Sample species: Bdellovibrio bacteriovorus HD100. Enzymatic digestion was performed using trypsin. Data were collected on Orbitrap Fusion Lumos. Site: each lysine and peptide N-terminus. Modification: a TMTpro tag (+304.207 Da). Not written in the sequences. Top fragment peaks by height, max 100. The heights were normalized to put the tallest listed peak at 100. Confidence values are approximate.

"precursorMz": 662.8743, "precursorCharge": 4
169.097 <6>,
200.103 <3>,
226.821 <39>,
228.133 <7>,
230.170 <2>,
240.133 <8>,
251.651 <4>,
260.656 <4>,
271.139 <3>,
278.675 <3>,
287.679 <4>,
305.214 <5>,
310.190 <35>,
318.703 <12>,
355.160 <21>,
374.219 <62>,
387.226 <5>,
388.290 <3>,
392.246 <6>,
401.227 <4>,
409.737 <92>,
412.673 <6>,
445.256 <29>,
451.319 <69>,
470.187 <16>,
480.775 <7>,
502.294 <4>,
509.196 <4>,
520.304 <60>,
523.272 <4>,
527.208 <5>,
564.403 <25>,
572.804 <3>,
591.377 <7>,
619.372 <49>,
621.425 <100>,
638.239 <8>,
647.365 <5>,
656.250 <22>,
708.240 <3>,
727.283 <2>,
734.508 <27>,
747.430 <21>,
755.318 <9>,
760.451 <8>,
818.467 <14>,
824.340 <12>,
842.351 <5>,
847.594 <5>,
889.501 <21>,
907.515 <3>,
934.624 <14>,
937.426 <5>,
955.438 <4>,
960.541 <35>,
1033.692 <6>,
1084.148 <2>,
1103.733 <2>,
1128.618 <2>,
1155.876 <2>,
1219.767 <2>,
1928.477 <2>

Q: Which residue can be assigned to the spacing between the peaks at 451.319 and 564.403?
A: The interval measures 113.084 and matches leucine or isoleucine (L/I), residue mass 113.084.

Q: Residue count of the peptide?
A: 21 residues.

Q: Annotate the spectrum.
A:
621.425  y3
451.319  y1
520.304  b2
619.372  b3
960.541  b7
734.508  y4
564.403  y2
889.501  b6
355.160  int(PAAD)
747.430  b4
470.187  int(PAADD)
818.467  b5
934.624  y6
240.133  int(AAP)
228.133  int(QV)
591.377  a3
392.246  b1
169.097  int(AP)
1033.692  y7
847.594  y5
305.214  cleaved tag
527.208  int(PAADDG)
502.294  b2-H2O
271.139  int(QAA)
200.103  int(QA)

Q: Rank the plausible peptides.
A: SQVQAAAPAADDGEVSLLGLK
Match confidence: 0.99

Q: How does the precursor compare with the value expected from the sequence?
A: Calculated m/z 662.8742 implies an error of +0.1 ppm.

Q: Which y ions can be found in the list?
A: y1, y2, y3, y4, y5, y6 and y7.

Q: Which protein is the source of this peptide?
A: DNA-binding response regulator PhoB (phoB, Q6MP48), residues 115 to 135.

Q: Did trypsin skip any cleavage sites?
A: Count: 0.